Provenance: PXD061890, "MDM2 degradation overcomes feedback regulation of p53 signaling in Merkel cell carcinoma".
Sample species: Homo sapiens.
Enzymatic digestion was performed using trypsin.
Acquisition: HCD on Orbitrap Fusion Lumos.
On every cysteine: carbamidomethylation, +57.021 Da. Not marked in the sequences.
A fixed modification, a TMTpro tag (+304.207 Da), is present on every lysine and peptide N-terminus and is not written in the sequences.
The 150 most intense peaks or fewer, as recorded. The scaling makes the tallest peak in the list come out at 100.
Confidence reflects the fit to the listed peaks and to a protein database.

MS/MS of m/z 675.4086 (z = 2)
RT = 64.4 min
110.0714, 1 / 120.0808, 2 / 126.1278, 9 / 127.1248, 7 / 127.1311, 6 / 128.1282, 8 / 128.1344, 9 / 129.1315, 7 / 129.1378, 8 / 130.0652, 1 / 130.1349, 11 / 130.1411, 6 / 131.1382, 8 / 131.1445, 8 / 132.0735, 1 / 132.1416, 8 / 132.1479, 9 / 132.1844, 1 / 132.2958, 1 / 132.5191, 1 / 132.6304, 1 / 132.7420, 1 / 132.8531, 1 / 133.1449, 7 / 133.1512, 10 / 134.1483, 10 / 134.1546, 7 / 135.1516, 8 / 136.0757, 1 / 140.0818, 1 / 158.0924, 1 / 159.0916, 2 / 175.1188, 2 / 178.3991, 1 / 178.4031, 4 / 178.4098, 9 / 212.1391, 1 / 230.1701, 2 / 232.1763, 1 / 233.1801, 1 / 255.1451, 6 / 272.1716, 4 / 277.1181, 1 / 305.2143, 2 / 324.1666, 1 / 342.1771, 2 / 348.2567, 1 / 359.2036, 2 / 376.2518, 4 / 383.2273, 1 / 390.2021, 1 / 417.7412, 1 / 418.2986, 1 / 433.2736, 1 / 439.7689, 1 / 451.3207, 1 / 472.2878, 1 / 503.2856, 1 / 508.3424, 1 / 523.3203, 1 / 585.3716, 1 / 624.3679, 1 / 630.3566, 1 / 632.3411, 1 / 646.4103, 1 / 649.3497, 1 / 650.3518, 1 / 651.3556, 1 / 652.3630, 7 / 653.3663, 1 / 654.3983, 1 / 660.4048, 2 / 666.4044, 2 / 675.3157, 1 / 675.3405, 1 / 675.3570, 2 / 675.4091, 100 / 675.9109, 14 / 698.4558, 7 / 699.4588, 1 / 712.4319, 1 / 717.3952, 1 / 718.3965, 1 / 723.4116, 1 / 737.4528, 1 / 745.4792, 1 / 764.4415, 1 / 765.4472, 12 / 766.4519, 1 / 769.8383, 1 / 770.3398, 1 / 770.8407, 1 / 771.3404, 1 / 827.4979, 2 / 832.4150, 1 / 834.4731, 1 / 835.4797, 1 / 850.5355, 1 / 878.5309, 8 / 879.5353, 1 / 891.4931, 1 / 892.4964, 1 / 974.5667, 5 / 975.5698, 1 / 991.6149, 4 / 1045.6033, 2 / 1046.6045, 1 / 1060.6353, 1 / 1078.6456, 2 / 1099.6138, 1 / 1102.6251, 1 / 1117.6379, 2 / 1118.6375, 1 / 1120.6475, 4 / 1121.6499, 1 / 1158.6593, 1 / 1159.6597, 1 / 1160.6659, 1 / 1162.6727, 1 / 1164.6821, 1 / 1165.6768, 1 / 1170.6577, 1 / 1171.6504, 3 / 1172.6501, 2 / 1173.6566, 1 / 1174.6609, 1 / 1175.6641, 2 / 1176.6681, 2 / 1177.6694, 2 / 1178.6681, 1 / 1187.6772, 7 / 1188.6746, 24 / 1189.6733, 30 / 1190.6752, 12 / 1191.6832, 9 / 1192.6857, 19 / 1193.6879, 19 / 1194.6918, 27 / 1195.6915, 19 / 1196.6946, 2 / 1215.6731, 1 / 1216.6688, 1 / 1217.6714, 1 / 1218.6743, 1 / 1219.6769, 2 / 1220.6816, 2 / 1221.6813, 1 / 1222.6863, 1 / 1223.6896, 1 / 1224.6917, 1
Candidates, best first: {"AFELILSPR": "confident"}
Precursor mass error: -0.9 ppm
Matched intensity: 57%
Bond coverage: 8 of 8
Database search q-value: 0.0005
Fragment ions:
mz,ion
120.0808,immonium F
126.1278,reporter ion
127.1248,reporter ion
127.1311,reporter ion
128.1282,reporter ion
128.1344,reporter ion
129.1315,reporter ion
129.1378,reporter ion
130.1349,reporter ion
130.1411,reporter ion
131.1382,reporter ion
131.1445,reporter ion
132.1416,reporter ion
132.1479,reporter ion
133.1449,reporter ion
133.1512,reporter ion
134.1483,reporter ion
134.1546,reporter ion
135.1516,reporter ion
158.0924,y1-17
175.1188,y1
255.1451,y2-17
272.1716,y2
305.2143,tag ion
342.1771,y3-17
348.2567,a1
359.2036,y3
376.2518,b1
390.2021,internal FEL
472.2878,y4
503.2856,internal FELI
523.3203,b2
585.3716,y5
624.3679,a3
652.3630,b3
653.3663,b3 M+1
666.4044,prec-18^2+
675.4091,prec^2+
675.9109,prec^2+ M+1
698.4558,y6
699.4588,y6 M+1
737.4528,a4
765.4472,b4
766.4519,b4 M+1
827.4979,y7
850.5355,a5
878.5309,b5
879.5353,b5 M+1
974.5667,y8
975.5698,y8 M+1
991.6149,b6
1060.6353,b7-18
1078.6456,b7